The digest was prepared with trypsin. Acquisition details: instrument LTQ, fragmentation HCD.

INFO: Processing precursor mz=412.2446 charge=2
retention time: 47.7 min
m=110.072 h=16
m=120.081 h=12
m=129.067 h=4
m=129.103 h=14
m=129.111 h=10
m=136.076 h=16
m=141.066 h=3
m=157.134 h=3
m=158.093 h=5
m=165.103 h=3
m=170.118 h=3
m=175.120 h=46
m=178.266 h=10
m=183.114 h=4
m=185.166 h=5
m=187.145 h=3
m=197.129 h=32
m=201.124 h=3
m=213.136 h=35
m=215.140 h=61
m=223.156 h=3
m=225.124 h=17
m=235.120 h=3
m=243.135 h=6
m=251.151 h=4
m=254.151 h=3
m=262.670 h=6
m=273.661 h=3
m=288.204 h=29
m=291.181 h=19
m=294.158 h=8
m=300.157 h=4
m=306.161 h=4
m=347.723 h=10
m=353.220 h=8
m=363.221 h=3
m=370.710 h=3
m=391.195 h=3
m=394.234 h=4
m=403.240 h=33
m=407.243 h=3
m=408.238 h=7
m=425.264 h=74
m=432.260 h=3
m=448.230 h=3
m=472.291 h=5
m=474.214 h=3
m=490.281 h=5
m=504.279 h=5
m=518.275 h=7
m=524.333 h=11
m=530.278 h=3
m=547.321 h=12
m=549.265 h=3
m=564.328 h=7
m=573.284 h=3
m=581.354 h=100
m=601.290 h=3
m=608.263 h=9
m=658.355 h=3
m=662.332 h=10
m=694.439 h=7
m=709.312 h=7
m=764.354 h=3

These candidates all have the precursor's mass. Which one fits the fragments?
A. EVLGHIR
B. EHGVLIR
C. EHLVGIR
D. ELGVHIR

Result: D, ELGVHIR. Per candidate, the matched b and y ions number 5 for A, 4 for B, 4 for C and 11 for D.

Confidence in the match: very high, 99%
Annotation: 110.072 imm. H, 158.093 y1-NH3, 175.120 y1, 215.140 a2, 223.156 int HI-CO, 225.124 b2-H2O, 243.135 b2, 251.151 int HI, 262.670 y4++, 288.204 y2, 291.181 y5++, 294.158 int GVH, 300.157 b3, 347.723 y6++, 403.240 precursor-H2O++, 407.243 int LGVH, 408.238 y3-NH3, 425.264 y3, 518.275 b5-H2O, 524.333 y4, 564.328 y5-NH3, 581.354 y5, 694.439 y6